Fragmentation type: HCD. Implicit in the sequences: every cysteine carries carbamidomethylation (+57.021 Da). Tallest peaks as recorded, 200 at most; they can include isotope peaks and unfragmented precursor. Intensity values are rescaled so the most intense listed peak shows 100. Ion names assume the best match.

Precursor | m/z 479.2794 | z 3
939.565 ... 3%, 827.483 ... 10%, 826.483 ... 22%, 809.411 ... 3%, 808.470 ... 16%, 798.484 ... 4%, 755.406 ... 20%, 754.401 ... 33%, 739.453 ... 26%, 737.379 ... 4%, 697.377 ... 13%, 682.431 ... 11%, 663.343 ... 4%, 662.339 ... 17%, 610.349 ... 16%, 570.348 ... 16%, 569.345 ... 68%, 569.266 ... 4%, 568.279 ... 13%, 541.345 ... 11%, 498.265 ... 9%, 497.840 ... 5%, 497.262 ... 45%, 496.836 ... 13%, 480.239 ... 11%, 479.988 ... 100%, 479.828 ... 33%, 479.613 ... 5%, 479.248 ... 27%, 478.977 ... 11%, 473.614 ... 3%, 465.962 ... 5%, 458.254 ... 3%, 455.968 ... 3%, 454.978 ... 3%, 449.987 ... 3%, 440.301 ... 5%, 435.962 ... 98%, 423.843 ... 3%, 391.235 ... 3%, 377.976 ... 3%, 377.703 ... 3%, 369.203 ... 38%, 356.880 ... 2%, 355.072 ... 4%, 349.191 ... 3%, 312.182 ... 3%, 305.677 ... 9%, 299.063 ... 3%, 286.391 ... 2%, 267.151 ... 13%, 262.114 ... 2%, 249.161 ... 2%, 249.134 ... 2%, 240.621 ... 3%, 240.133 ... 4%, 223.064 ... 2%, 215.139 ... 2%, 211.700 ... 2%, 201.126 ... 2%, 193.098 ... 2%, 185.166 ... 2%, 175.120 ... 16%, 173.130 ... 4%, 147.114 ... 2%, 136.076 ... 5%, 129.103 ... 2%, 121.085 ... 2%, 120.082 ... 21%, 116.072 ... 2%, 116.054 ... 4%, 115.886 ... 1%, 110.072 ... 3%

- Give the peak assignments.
  175.120 is y1, 312.182 is y2, 369.203 is y3, 497.262 is y4, 249.134 is y4++, 610.349 is y5, 305.677 is y5++, 697.377 is y6, 349.191 is y6++, 754.401 is y7, 377.703 is y7++, 440.301 is b4, 569.345 is b5, 682.431 is b6, 739.453 is b7, 826.483 is b8, 939.565 is b9, 479.248 is y4-H2O, 240.621 is y4-NH3++, 737.379 is y7-NH3, 808.470 is b8-H2O, 798.484 is a8, 173.130 is internal SL-CO, 201.126 is internal SL, 110.072 is H immonium, 498.265 is y4 isotope, 570.348 is b5 isotope, 755.406 is y7 isotope, 827.483 is b8 isotope

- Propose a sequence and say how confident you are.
  RLLGELGSLQGHR
Match confidence: 0.99

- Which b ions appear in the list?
  b4, b5, b6, b7, b8 and b9.

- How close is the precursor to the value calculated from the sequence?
  The calculated m/z is 479.2758, so the error is +7.5 ppm.

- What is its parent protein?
  Protein mab-21-like 4 (MAB21L4, Q08AI8), residues 256 to 268.

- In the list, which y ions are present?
  y1, y2, y3, y4, y5, y6 and y7.